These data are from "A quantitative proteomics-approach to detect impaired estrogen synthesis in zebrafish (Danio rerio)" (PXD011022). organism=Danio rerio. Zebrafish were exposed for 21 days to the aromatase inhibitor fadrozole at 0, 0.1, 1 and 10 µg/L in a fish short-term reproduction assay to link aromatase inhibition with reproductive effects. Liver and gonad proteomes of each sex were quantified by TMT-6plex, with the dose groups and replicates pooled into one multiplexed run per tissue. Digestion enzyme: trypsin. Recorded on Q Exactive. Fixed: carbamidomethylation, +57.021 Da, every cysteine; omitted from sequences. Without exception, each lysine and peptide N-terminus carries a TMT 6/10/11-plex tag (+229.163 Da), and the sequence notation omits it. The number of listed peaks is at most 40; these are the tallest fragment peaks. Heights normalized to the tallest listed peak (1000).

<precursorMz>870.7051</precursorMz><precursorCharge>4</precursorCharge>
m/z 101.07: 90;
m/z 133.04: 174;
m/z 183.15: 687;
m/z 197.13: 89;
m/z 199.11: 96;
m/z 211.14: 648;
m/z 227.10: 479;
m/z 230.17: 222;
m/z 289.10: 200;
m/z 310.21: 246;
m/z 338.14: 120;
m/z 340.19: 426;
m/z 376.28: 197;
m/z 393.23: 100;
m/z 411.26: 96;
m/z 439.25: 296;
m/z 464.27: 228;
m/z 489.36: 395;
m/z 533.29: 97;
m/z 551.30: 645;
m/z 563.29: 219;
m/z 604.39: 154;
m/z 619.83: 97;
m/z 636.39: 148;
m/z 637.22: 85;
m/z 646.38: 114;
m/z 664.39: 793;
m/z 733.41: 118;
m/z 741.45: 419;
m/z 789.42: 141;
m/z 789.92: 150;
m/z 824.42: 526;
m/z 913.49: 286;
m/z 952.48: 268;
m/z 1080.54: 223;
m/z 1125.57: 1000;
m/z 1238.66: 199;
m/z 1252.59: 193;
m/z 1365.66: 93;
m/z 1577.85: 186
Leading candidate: YASICQQN(deam)GLVPIVEPEILPDGDHDLK, 95%
Mass error: -4.2 ppm
Marked peaks: 101.07 (immonium Q), 133.04 (immonium C(cam)), 183.15 (PI-CO internal), 197.13 (VP internal), 199.11 (EP-CO internal), 211.14 (PI internal), 227.10 (EP internal), 230.17 (intact tag), 289.10 (CQ internal), 310.21 (LVP internal), 340.19 (PEI internal), 376.28 (y1), 393.23 (b1), 439.25 (PIVE internal), 464.27 (b2), 489.36 (y2), 533.29 (b3-H2O), 551.30 (b3), 563.29 (y8^2+), 604.39 (y3), 619.83 (y9^2+), 636.39 (a4), 637.22 (PDGDHD internal), 646.38 (b4-H2O), 664.39 (b4), 741.45 (y4), 789.42 (y12^2+), 789.92 (y12^2+ 13C), 824.42 (b5), 913.49 (y6), 952.48 (b6), 1080.54 (b7), 1125.57 (y8), 1238.66 (y9), 1252.59 (b9), 1365.66 (b10), 1577.85 (y12)